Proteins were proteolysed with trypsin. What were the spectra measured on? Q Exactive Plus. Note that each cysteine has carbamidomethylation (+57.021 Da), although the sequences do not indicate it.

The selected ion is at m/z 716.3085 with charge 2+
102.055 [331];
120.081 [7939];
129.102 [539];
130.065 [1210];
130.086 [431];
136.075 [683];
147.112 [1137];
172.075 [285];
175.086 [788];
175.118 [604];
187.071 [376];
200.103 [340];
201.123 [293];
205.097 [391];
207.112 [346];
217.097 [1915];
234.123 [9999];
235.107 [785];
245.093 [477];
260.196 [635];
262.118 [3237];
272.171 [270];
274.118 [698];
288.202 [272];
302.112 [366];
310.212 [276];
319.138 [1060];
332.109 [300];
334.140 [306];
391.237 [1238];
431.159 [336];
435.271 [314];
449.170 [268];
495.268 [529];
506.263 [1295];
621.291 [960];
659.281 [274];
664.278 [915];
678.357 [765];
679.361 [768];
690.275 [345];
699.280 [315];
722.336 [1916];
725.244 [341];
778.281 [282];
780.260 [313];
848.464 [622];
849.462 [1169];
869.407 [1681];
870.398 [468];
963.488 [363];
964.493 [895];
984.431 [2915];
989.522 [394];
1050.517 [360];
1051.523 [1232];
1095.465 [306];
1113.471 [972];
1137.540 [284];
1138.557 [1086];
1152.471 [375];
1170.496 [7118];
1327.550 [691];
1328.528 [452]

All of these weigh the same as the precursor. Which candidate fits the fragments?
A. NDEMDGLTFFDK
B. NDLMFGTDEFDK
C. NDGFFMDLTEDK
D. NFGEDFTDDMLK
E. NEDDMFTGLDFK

D; NFGEDFTDDMLK.

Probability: 0.99
Peak annotations:
a2+	234.123
imm(F)	120.081
y10+	1170.496
b2+	262.118
y8+	984.431
y6+	722.336
y7+	869.407
y4+	506.263
y3+	391.237
y1+	147.112
b3+	319.138
y9+	1113.471
y5+	621.291
y2+	260.196
y1-H2O+	129.102
b2-NH3+	245.093
y1-NH3+	130.086
FG internal	205.097
GE internal	187.071
b3-NH3+	302.112
b4-NH3+	431.159
imm(E)	102.055
y9-H2O+	1095.465
FGE internal	334.140
TDD internal	332.109
y11++	659.281